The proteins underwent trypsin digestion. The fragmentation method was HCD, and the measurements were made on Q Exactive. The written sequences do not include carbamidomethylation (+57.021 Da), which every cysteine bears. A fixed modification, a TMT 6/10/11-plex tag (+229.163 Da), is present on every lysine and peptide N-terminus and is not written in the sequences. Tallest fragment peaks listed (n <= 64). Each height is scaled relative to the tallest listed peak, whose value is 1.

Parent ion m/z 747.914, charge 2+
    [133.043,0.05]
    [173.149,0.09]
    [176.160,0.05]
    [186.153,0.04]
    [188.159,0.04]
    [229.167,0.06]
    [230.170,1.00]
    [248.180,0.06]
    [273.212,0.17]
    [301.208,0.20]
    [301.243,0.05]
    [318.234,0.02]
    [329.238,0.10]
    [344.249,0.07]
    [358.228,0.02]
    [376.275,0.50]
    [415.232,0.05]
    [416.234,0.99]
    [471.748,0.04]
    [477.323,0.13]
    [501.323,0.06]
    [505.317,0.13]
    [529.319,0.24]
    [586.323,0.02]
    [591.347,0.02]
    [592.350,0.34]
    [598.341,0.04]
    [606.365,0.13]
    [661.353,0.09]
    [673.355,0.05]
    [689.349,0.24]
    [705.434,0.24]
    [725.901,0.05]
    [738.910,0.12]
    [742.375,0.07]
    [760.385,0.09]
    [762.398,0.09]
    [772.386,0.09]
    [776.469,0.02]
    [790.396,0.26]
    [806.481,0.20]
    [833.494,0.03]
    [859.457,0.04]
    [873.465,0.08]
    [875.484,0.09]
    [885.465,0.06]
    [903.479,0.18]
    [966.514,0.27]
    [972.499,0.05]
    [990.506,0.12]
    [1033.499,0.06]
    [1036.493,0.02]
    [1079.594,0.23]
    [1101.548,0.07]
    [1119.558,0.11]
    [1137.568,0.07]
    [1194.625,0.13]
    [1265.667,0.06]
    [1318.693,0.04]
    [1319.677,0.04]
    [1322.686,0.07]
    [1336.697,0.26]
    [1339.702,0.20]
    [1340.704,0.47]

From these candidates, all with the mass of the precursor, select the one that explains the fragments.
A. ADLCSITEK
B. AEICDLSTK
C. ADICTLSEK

Best fit: C

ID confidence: near certain
Marked peaks: 230.170 is tag ion, 416.234 is b2+, 376.275 is y1+, 592.350 is y3+, 966.514 is y6+, 790.396 is b5+, 529.319 is b3+, 705.434 is y4+, 689.349 is b4+, 1079.594 is y7+, 806.481 is y5+, 301.208 is b1+, 903.479 is b6+, 273.212 is a1+, 505.317 is y2+, 1194.625 is y8+, 738.910 is precursor-H2O++, 990.506 is b7+, 1119.558 is b8+, 772.386 is b5-H2O+, 762.398 is a5+, 661.353 is a4+, 875.484 is a6+, 1101.548 is b8-H2O+, 885.465 is b6-H2O+, 501.323 is a3+, 972.499 is b7-H2O+, 133.043 is imm C(cam)